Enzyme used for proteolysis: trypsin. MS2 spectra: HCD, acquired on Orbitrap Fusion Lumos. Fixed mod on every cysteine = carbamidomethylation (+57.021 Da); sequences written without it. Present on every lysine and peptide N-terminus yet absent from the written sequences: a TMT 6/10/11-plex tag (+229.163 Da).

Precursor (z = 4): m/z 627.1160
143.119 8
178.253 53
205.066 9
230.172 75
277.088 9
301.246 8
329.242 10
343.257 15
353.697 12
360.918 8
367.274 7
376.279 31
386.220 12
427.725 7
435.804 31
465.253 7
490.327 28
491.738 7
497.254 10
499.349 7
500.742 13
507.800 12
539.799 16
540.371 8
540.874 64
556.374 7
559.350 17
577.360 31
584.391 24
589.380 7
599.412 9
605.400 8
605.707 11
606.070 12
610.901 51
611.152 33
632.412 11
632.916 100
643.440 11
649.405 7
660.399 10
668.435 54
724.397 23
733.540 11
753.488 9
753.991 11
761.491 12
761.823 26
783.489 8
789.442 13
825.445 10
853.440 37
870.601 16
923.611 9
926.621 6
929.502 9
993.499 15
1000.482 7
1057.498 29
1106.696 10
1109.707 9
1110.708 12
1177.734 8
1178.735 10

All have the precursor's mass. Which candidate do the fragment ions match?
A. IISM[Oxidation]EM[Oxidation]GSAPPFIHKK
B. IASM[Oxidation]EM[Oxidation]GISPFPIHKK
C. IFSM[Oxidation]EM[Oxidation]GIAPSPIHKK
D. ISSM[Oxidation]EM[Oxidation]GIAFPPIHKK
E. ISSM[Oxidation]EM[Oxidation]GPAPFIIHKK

C, namely IFSM[Oxidation]EM[Oxidation]GIAPSPIHKK. The matched b and y ions number 6 for A, 8 for B, 18 for C, 9 for D and 7 for E.

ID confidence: near certain, 99%
Peak assignments: y1 +K 376.279, y2 +K 733.540, y2^2 367.274, y3 +H 870.601, y3^2 435.804, y5^2 +PI 540.874, y5^3 360.918, y6^2 +S 584.391, y7^2 +P 632.916, y8^2 +A 668.435, y10^2 +GI 753.488, b1 +I 343.257, b2 +F 490.327, b3 +S 577.360, b4 +M[Oxidation] 724.397, b5 +E 853.440, b6 +M[Oxidation] 1000.482, b7 +G 1057.498, b3-H2O 559.350, b4-CH4SO 660.399, b5-CH4SO 789.442, b7-CH4SO 993.499, a5 825.445, int M[Oxidation]G 205.066, int M[Oxidation]E 277.088, whole tag 230.172, y10^2 M+1 753.991